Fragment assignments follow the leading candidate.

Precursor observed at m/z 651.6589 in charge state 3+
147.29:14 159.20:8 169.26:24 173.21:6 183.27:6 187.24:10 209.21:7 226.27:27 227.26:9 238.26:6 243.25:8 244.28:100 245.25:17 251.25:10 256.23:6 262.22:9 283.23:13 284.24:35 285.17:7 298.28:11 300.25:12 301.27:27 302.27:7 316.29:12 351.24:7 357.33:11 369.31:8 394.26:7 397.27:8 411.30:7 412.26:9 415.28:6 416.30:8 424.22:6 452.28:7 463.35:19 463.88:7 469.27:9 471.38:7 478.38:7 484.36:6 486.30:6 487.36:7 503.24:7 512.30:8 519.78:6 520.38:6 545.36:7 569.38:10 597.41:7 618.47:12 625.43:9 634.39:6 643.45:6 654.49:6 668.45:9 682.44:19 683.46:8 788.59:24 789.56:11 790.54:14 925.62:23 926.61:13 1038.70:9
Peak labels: 147.29 y1, 159.20 imm(W), 169.26 b2-H2O, 187.24 b2, 226.27 y2-H2O, 244.28 y2, 284.24 b3-H2O, 357.33 y3, 412.26 b4-H2O, 463.35 y8^2, 469.27 b5-H2O, 471.38 y4, 487.36 b5, 618.47 y5, 668.45 b12^2, 788.59 y7, 789.56 y7 13C, 925.62 y8, 926.61 y8 13C, 1038.70 y9
Best hit: EGDQGNQWLHGIFNLPK
Probability: 99%
Elemental formula: C88H129N25O26; Theoretical neutral mass: 1951.9541 Da; Precursor mass error: +0.4 ppm; Explained intensity: 50%; Cleavages seen: 10 of 16; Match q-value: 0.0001; Precursor neutral mass: 1951.955 Da; Order not fixed by the main ion series: E1-G2, D3-G5, N6-W8, G11-I12

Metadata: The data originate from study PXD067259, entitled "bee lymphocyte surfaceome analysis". The sample is from Apis mellifera. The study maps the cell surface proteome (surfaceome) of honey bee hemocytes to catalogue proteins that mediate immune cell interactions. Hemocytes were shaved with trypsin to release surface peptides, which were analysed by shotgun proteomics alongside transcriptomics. Sample conditions: material: hemocytes; extract: cell-surface tryptic shaving peptides. Peptides were produced with trypsin as the protease. The instrument was Orbitrap Exploris 240, and the fragmentation method was HCD. Low-resolution MS/MS; allow 0.5 m/z on fragment masses.